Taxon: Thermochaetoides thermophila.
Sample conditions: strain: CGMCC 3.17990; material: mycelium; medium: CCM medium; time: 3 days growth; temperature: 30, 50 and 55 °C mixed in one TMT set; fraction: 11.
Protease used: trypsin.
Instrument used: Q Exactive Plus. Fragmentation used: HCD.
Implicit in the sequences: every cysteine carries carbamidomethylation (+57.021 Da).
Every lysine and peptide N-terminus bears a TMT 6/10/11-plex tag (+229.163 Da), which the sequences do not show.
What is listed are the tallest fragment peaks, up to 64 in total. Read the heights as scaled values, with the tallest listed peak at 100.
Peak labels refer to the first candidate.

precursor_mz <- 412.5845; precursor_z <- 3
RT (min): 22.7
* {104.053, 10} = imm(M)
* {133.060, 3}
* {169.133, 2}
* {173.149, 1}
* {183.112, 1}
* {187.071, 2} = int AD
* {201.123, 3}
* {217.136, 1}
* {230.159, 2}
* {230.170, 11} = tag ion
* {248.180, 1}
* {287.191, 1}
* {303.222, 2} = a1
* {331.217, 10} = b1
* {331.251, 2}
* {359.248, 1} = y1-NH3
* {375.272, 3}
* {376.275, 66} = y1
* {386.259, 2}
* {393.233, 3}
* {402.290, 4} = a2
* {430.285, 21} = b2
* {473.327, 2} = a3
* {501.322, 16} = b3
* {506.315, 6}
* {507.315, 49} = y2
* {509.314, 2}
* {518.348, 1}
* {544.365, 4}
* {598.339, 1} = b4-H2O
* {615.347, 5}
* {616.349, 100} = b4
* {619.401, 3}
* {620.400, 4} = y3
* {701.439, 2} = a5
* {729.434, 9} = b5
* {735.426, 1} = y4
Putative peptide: TVADLMK (prob. 0.99)
Modified residues: only the fixed ones
Monoisotopic mass: 1234.7361 Da
Precursor mass error: -3.6 ppm
Explained intensity: 87%
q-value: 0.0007
Taxon: Chaetomium thermophilum
Order taken from the database: none